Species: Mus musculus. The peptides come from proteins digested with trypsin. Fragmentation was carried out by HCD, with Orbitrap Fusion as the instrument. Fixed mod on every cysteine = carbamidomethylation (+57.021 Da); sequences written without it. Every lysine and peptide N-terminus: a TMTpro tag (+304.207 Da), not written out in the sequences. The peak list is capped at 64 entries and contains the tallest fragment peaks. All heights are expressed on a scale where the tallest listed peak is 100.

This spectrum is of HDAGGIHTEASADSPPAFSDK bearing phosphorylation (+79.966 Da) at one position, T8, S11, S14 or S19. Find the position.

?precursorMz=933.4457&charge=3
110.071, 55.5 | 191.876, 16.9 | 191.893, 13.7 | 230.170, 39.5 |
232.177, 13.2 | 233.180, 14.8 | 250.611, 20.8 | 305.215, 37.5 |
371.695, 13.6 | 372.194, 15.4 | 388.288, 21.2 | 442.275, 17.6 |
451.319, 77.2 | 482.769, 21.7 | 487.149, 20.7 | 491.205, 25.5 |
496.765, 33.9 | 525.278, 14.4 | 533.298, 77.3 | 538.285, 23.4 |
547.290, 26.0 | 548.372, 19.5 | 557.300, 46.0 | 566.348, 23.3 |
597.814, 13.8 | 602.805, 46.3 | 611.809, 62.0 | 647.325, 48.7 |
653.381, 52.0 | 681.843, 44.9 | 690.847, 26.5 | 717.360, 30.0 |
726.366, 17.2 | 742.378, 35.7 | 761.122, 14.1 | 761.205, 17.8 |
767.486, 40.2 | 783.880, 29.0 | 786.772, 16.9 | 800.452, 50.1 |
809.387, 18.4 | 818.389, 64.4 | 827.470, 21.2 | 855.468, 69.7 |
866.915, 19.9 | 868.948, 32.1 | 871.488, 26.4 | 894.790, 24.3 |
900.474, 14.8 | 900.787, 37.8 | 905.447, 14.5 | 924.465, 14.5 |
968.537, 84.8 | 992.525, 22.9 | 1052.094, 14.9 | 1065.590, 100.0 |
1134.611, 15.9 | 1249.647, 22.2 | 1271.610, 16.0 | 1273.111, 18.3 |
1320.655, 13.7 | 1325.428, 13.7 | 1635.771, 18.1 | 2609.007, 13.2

ion(s): b11²⁺ at 690.847, b12²⁺ at 726.366 and b13²⁺ at 783.880 | fits: S14 | does not fit: S11. The observation of y7²⁺ at 533.298, y6 at 968.537 and y7 at 1065.590 is consistent with S14 and inconsistent with S19. A modification at S14 accounts for b9²⁺ at 611.809, b10²⁺ at 647.325 and b13²⁺ at 783.880, whereas one at T8 does not. The peptide is HDAGGIHTEASADS[+79.9663]PPAFSDK, with the modification on S14.

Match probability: 0.99
What each peak is:
  110.07 immonium H
  305.22 intact tag
  371.70 b5²⁺
  442.28 b1
  451.32 y1
  496.77 b7²⁺
  533.30 y7²⁺
  538.29 b8-H2O²⁺
  547.29 b8²⁺
  557.30 b2
  566.35 y2
  602.81 b9-H2O²⁺
  611.81 b9²⁺
  647.33 b10²⁺
  653.38 y3
  681.84 b11-H2O²⁺
  690.85 b11²⁺
  717.36 b12-H2O²⁺
  726.37 b12²⁺
  742.38 b5
  783.88 b13²⁺
  800.45 y4
  818.39 b14-H3PO4²⁺
  827.47 a6
  855.47 b6
  866.92 b15-H3PO4²⁺
  871.49 y5
  900.79 precursor-H3PO4³⁺
  968.54 y6
  992.53 b7
  1065.59 y7
  1134.61 y8-H3PO4
  1249.65 y9-H3PO4
  1635.77 b14-H3PO4